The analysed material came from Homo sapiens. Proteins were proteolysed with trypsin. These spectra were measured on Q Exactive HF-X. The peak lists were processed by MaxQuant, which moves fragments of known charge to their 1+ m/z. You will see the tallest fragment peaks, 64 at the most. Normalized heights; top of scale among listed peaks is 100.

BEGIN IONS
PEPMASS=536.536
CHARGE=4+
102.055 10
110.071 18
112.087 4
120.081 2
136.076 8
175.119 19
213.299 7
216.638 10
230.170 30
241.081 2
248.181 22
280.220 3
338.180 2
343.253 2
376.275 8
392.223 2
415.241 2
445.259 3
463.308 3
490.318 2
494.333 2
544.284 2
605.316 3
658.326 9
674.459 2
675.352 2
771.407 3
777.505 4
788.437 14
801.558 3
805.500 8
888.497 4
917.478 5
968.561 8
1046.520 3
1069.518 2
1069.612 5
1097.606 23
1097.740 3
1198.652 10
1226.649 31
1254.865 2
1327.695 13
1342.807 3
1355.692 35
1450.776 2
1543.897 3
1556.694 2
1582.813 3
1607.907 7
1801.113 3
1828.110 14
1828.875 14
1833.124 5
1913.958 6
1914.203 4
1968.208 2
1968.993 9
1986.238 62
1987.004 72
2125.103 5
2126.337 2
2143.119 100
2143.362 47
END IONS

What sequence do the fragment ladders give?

The neutral mass calculated from the precursor m/z 536.536 and charge 4+ is 2142.115 Da.

y ladder as read from the C-terminus, with water plus a proton (19.018) as the base:
y1 175.119: +156.101 = R
y 675.352: +500.233 = an unassigned stretch
y 788.437: +113.085 = L/I
y 917.478: +129.041 = E
y 1046.520: +129.042 = E
y 1556.694: +510.174 = an unassigned stretch
How far from the last y ion to MH+? 586.43 = K(+229.16) with the terminal +229.16

The b series goes from the N-terminus, and its starting value is a proton (1.007):
b2 674.459: +673.452 = a gap that fits K(+229.16) + S, after taking off the terminal +229.16 (order open)
b3 805.500: +131.041 = M
b4 968.561: +163.061 = Y
b5 1097.606: +129.045 = E
b6 1226.649: +129.043 = E
b7 1355.692: +129.043 = E
b9 1582.813: +227.121 = a gap that fits A + R, or L/I + N, or Q + V (order open)
b 1968.993: +386.180 = an unassigned stretch
Step from the last b ion to MH+ less water: 156.12 = R

Joining the ladders at b 674.459 and y 1556.694: 87.02 = S
Joining the ladders at b 1582.813 and y 675.352: 114.04 = N

From these steps alone: [TMT6plex]-K[TMT6plex]SMYEEELN<gap 386.180>R. Any L could be I.

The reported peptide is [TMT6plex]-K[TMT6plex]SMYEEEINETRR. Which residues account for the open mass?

386.180 Da is ETR, whose residues add up to 386.191.
Calculated mass 2142.114 Da; observed 2142.115 Da.

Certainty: 99%
Assigned peaks: 175.12 is y1, 216.64 is y3++, 675.35 is y5, 338.18 is y5++, 788.44 is y6, 917.48 is y7, 1046.52 is y8, 1556.69 is y12, 674.46 is b2, 805.50 is b3, 968.56 is b4, 1097.61 is b5, 1226.65 is b6, 1355.69 is b7, 1582.81 is b9, 1968.99 is b12, 415.24 is y3-NH3, 544.28 is y4-NH3, 658.33 is y5-NH3, 771.41 is y6-NH3, 605.32 is b6-NH3++, 1450.78 is b8-H2O, 777.51 is a3, 1069.61 is a5, 1198.65 is a6, 1327.70 is a7, 2143.12 is prec, 102.06 is imm. E, 112.09 is imm. R-NH3, 136.08 is imm. Y, 230.17 is intact tag